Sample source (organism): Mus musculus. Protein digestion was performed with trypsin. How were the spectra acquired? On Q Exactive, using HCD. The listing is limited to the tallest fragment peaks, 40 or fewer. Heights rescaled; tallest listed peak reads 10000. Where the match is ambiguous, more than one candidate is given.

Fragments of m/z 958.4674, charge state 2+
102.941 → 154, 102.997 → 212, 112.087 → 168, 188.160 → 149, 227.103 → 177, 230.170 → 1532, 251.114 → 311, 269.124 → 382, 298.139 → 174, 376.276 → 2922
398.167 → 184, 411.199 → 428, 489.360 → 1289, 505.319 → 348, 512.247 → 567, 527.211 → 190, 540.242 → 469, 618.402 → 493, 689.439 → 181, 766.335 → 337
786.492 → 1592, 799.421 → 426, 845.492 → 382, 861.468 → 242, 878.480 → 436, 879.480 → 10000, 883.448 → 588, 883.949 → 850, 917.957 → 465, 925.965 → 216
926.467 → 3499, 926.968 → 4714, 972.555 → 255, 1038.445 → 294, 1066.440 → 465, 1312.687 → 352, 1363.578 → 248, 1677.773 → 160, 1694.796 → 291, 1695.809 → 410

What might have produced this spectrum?
(+42.01)-M(+15.99)EREPENGEPAEIK(+229.16)
Certainty: near certain

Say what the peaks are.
{"imm(R-NH3)": 112.087, "cleaved tag": 230.170, "int. EPA": 298.139, "y1": 376.276, "int. PENG": 398.167, "b3-CH4SO": 411.199, "y2": 489.360, "int. EREP": 512.247, "int. PENGE": 527.211, "b4-CH4SO": 540.242, "y3": 618.402, "y4": 689.439, "b6-CH4SO": 766.335, "y5": 786.492, "y12(2+)": 799.421, "prec-CH4SO(2+)": 926.467, "prec-CH4SO(2+) isotope": 926.968, "y7": 972.555, "b9-CH4SO": 1066.440, "y10": 1312.687, "b12-CH4SO": 1363.578}

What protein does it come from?
Spartin (Spart, Q8R1X6), residues 1 to 14.

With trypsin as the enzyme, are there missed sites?
Total missed: 1 (after R3).

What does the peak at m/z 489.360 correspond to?
m/z 489.360 is y2: the last 2 residues (IK), charge 1+.